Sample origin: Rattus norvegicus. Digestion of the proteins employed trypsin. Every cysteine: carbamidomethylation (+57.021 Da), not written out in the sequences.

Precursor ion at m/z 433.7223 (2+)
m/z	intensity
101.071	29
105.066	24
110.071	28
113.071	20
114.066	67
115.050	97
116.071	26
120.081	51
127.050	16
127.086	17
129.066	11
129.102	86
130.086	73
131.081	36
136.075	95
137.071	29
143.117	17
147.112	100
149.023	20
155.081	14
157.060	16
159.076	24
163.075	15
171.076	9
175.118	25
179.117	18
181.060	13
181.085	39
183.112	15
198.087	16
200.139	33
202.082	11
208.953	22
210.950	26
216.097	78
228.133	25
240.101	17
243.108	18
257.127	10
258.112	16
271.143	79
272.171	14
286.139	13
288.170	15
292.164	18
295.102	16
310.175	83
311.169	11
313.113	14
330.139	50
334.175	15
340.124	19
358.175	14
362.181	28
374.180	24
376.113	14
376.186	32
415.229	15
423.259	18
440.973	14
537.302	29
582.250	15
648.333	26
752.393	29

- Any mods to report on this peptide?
  Yes, modified as follows: carbamylation on the N-terminus.

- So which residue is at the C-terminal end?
  K = lysine.

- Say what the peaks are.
  y1 +K	147.11
y2 +Y	310.18
y3 +I	423.26
y4 +N	537.30
y6 +SQ	752.39
b1 +(carb)-A	115.05
b2 +S	202.08
b3 +Q	330.14
y1-H2O	129.10
y1-NH3	130.09
y2-H2O	292.16
y5-NH3	648.33
b3-NH3	313.11
immonium Q	101.07
immonium Y	136.08

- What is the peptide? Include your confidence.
  1. (carb)-ASQNIYK | 90%

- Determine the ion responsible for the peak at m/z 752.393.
  m/z 752.393 corresponds to y6, i.e. the last 6 residues (SQNIYK), charge 1+.

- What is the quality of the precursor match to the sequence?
  The calculated m/z is 433.7220, so the error is +0.8 ppm.

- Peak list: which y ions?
  y1, y2, y3, y4 and y6.

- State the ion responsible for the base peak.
  At m/z 147.112 the ion is y1, which denotes the last residue (K), charge 1+.